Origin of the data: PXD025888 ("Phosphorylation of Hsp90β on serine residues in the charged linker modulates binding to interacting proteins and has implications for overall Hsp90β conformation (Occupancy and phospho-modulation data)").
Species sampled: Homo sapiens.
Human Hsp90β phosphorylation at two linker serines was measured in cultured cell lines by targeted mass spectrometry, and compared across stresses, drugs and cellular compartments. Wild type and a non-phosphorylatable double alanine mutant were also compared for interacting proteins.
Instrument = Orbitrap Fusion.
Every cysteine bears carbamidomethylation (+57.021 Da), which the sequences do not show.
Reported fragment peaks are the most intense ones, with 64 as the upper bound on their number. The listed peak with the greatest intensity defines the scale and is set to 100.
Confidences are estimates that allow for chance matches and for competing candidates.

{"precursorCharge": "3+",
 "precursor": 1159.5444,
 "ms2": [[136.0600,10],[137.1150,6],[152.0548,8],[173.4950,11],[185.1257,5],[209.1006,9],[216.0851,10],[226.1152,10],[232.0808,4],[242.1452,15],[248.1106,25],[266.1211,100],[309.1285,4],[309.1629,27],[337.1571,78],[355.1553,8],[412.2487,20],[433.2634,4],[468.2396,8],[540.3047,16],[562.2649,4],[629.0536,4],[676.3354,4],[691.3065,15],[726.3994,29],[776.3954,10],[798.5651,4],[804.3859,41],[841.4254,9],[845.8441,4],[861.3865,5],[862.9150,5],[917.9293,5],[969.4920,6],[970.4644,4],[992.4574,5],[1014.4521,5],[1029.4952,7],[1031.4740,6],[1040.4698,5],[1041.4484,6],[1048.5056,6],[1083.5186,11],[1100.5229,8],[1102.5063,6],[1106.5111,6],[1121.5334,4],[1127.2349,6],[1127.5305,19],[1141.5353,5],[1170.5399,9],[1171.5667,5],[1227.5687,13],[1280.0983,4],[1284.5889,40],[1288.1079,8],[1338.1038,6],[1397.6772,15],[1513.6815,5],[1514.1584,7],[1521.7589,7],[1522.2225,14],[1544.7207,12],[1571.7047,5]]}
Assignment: GAHAPQELPQAK[Label:13C(6)15N(2)]GS[Phospho]DDELFLGGSNQDSVQGLGR[Label:13C(6)15N(4)]
Confidence: almost certain, 99%
Lower-ranked matches: nothing close
Molecular formula: C130[13C]12H225N38[15N]6O55P
Calculated mass: 3475.6124 Da
Mass error: -0.3 ppm
From protein: Hypermethylated in cancer 2 protein (HIC2, Q96JB3)
Location: 184-216
Taxon: Homo sapiens
Observed mass: 3475.611 Da
Residues the ladder does not order: G1-H3, P5-Q6, P9-Q10, K12-D16, E17-L18, S27-V28, G30-L31
Marked peaks: 185.1257 [y1]; 209.1006 [int. AH]; 226.1152 [int. PQ]; 242.1452 [y2]; 248.1106 [b3-H2O]; 266.1211 [b3]; 309.1629 [a4]; 337.1571 [b4]; 355.1553 [int. PQE]; 412.2487 [y4]; 433.2634 [int. PQAK[Label:13C(6)15N(2)]]; 468.2396 [int. PQEL]; 540.3047 [y5]; 562.2649 [b6]; 691.3065 [b7]; 726.3994 [y7]; 776.3954 [a8]; 804.3859 [b8]; 841.4254 [y8]; 845.8441 [b16++]; 861.3865 [b17-H3PO4++]; 917.9293 [b18-H3PO4++]; 969.4920 [y9]; 1029.4952 [b10]; 1040.4698 [b19++]; 1083.5186 [y10]; 1100.5229 [b11]; 1170.5399 [y11]; 1227.5687 [y12]; 1284.5889 [y13]; 1288.1079 [y25-H3PO4++]; 1397.6772 [y14]; 1513.6815 [y28-NH3++]; 1514.1584 [y28-NH3++ isotope]; 1544.7207 [y15]